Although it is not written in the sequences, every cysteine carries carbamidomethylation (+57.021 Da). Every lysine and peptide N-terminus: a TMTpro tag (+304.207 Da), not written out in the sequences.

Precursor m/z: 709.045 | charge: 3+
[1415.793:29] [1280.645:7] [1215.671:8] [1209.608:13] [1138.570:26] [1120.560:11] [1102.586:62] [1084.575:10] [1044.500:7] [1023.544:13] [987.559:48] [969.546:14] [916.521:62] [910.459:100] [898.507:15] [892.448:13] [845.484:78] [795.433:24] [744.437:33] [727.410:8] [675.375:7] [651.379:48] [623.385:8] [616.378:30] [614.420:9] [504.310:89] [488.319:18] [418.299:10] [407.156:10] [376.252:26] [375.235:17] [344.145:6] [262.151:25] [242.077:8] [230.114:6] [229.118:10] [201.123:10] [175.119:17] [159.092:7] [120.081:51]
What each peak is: 175.119 is y1 +R | 262.151 is y2 +S | 375.235 is y3 +L | 488.319 is y4 +L | 616.378 is y5 +Q | 744.437 is y6 +Q | 845.484 is y7 +T | 916.521 is y8 +A | 987.559 is y9 +A | 1102.586 is y10 +D | 1215.671 is y11 +L | 376.252 is b1 +A | 504.310 is b2 +Q | 651.379 is b3 +F | 795.433 is b5 +GS | 910.459 is b6 +D | 1023.544 is b7 +L | 1138.570 is b8 +D | 1209.608 is b9 +A | 1280.645 is b10 +A | 727.410 is y6-NH3 | 898.507 is y8-H2O | 969.546 is y9-H2O | 1084.575 is y10-H2O | 892.448 is b6-H2O | 1120.560 is b8-H2O | 623.385 is a3 | 201.123 is int(LS) | 229.118 is int(DL) | 230.114 is int(TQ) | 344.145 is int(DLD) | 407.156 is int(FGSD) | 120.081 is immonium F
Interpretation: AQFGSDLDAATQQLLSR (near certain, 99%)
PTMs: only the fixed ones; Molecular formula: C85[13C]7H150N24[15N]2O31; Matched intensity: 92%; Cleavage: one end was not made by the enzyme; Order not fixed by the main ion series: G4-S5

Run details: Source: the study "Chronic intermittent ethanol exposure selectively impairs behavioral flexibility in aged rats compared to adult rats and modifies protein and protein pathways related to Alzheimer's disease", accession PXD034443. organism=Rattus norvegicus. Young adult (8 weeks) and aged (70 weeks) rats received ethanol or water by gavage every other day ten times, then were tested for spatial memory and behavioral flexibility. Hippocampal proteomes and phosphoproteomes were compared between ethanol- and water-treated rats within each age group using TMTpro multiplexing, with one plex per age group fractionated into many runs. Conditions of this sample: material: hippocampus; time: young adult (8 weeks old at start); tmt mix: ethanol gavage and water gavage rats; fraction: 4. Digestion: trypsin. These spectra were measured on Q Exactive HF.